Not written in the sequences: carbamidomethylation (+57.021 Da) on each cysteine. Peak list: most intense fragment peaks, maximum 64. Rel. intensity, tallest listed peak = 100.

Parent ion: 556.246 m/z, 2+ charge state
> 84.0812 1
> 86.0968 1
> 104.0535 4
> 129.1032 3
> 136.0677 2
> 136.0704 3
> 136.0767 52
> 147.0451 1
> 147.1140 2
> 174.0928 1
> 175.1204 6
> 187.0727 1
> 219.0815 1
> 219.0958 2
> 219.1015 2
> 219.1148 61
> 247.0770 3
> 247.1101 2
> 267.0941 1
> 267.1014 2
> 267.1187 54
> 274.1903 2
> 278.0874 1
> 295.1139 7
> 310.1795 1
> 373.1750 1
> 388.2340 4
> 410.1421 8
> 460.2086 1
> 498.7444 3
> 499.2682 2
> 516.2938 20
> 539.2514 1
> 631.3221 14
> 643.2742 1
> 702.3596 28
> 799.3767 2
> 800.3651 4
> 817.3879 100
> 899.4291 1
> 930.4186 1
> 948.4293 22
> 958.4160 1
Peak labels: 104.0535: immonium M | 136.0767: immonium Y | 175.1204: y1 | 187.0727: int(DA) | 219.0815: int(MD-CO) | 247.0770: int(MD) | 267.1187: a2 | 274.1903: y2 | 295.1139: b2 | 388.2340: y3 | 410.1421: b3 | 499.2682: y4-NH3 | 516.2938: y4 | 631.3221: y5 | 702.3596: y6 | 799.3767: y7-H2O | 800.3651: y7-NH3 | 817.3879: y7 | 930.4186: y8-H2O | 948.4293: y8
Rank 1: YMDADQNVR
Reliability: near certain, 99%
Mods: none; Bonds covered: 8 of 8

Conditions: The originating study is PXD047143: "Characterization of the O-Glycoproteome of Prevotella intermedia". Sample origin: Prevotella intermedia ATCC 25611 = DSM 20706. Conditions of this sample: strain: ATCC 25611. The digesting enzyme was trypsin. These spectra were measured on Orbitrap Fusion Lumos.